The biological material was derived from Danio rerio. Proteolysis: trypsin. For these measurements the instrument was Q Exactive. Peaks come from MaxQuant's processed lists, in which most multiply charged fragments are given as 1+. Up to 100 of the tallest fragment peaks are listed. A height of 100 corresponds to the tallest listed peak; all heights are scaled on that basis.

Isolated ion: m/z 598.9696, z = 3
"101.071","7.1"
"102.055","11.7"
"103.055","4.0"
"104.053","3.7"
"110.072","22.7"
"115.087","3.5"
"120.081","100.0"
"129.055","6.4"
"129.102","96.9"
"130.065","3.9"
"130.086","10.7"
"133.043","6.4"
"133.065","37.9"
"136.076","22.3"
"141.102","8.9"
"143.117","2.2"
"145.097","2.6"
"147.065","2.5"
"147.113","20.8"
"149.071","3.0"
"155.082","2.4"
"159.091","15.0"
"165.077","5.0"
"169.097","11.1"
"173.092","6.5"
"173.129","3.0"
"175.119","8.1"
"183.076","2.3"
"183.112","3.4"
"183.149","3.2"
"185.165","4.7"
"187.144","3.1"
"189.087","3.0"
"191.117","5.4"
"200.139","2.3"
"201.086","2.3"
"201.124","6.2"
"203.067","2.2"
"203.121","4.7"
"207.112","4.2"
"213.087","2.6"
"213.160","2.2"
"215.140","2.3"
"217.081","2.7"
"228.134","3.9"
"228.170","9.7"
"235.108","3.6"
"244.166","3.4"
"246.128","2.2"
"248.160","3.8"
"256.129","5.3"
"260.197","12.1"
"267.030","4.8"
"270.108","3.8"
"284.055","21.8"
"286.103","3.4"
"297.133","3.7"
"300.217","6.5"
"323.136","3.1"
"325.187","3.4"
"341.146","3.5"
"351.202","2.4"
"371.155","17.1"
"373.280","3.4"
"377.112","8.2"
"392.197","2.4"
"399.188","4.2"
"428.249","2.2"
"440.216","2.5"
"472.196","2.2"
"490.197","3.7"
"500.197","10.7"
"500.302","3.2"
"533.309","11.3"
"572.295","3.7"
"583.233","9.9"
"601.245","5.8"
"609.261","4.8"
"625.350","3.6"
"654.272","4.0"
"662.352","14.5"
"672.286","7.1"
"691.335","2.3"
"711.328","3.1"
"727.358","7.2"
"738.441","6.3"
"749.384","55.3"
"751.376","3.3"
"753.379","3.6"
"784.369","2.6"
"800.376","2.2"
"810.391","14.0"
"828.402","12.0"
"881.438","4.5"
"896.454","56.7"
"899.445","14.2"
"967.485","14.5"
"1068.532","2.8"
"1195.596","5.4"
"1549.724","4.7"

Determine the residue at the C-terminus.
Lysine, i.e. K.

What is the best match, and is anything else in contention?
1) VKPASDETAFSEC[Carbamidomethyl]LLK [confident]

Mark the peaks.
E immonium: 102.055
F immonium: 120.081
y1-18: 129.102
y1-17: 130.086
C(cam) immonium: 133.043
int PA-28: 141.102
int TA-28: 145.097
y1: 147.113
int TA-18: 155.082
int PA: 169.097
int TA: 173.092
y3^2: 187.144
int SE-28: 189.087
int SD: 203.067
int FS-28: 207.112
int SE: 217.081
b2: 228.170
int FS: 235.108
int PAS: 256.129
y2: 260.197
int PASD: 371.155
y3: 373.280
int SEC[Carbamidomethyl]: 377.112
y7-17^2: 440.216
int SEC[Carbamidomethyl]L: 490.197
int PASDE: 500.197
y4: 533.309
int PASDET: 601.245
y5: 662.352
b7: 727.358
y6: 749.384
y14^2: 784.369
b8-18: 810.391
b8: 828.402
b9-18: 881.438
y7: 896.454
b9: 899.445
y8: 967.485
y9: 1068.532
y14-18: 1549.724

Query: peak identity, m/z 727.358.
The peak at m/z 727.358 belongs to b7, i.e. the first 7 residues (VKPASDE), charge 1+.

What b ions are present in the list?
b2, b7, b8 and b9.

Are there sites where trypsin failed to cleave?
No.

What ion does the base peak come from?
The peak at m/z 120.081 is assigned to F immonium, which represents the immonium ion of phenylalanine.